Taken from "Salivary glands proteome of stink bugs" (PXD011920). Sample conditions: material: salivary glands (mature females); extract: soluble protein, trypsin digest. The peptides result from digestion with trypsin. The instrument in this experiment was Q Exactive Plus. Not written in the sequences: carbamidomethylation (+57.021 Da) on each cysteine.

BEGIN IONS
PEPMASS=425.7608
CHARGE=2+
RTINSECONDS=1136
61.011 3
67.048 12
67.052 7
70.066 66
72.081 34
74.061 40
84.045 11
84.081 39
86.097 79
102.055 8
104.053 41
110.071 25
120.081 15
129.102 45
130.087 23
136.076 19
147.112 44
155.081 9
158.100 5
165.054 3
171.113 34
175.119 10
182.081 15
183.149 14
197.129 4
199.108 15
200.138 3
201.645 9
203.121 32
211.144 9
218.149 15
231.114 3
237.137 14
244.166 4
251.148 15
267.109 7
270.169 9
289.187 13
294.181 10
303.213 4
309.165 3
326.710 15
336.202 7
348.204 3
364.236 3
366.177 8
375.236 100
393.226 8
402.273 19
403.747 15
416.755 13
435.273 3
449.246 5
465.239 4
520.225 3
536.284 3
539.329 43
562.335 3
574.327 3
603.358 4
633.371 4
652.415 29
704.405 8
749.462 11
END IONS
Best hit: TPLHLAAK, low; else TPLHIAAK, low
The sequence fits with Ile and with Leu.
Neutral mass: 849.507 Da
Identified fragments for the first candidate: y1 = 147.112 | y2 = 218.149 | y3 = 289.187 | y4 = 402.273 | y5 = 539.329 | y5++ = 270.169 | y6 = 652.415 | y6++ = 326.710 | y7 = 749.462 | y7++ = 375.236 | b2 = 199.108 | b4 = 449.246 | b5 = 562.335 | b6 = 633.371 | b7 = 704.405 | y1-H2O = 129.102 | y1-NH3 = 130.087 | y2-H2O = 200.138 | b3-H2O = 294.181 | a1 = 74.061 | a2 = 171.113 | precursor-H2O++ = 416.755 | int PL-CO = 183.149 | int PL = 211.144 | int LH = 251.148 | int PLH = 348.204 | int LHL = 364.236 | int HLAA = 393.226 | int LHLA = 435.273 | int PLHLAA = 603.358 | imm(P) = 70.066 | imm(K-NH3) = 84.081 | imm(L/I) = 86.097 | imm(H) = 110.071